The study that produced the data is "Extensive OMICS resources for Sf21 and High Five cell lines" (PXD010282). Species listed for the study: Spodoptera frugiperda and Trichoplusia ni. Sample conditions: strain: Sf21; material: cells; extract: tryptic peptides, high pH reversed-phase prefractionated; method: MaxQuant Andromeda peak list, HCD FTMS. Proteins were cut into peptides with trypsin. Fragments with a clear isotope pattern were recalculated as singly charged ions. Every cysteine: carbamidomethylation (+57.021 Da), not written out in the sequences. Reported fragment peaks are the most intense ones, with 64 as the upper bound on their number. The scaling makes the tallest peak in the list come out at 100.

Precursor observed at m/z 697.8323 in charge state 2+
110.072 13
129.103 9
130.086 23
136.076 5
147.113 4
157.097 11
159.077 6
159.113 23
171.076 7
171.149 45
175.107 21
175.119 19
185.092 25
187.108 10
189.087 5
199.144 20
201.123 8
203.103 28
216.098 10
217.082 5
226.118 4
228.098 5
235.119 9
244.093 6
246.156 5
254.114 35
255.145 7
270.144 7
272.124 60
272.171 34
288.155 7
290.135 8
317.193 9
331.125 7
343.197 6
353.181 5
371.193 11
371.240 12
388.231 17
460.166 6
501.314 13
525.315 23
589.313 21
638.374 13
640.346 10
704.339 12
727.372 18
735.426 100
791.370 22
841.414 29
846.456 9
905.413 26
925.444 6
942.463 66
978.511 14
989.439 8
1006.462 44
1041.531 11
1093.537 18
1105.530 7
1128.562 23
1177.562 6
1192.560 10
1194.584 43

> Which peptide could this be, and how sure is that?
TTSVTNSDAM[+15.9949]VPR - confident

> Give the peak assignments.
m/z 175.119: y1
m/z 272.171: y2
m/z 371.240: y3
m/z 589.313: y5
m/z 704.339: y6
m/z 791.370: y7
m/z 905.413: y8
m/z 1006.462: y9
m/z 1105.530: y10
m/z 1192.560: y11
m/z 203.103: b2
m/z 290.135: b3
m/z 255.145: y2-17
m/z 525.315: y5-64
m/z 640.346: y6-64
m/z 727.372: y7-64
m/z 841.414: y8-64
m/z 942.463: y9-64
m/z 989.439: y9-17
m/z 1041.531: y10-64
m/z 1128.562: y11-64
m/z 185.092: b2-18
m/z 272.124: b3-18
m/z 371.193: b4-18
m/z 175.107: a2
m/z 270.144: internal-TSV-18
m/z 288.155: internal-TSV

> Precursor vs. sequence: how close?
The expected m/z is 697.8326, making the error -0.5 ppm.

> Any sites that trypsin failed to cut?
Count: 0.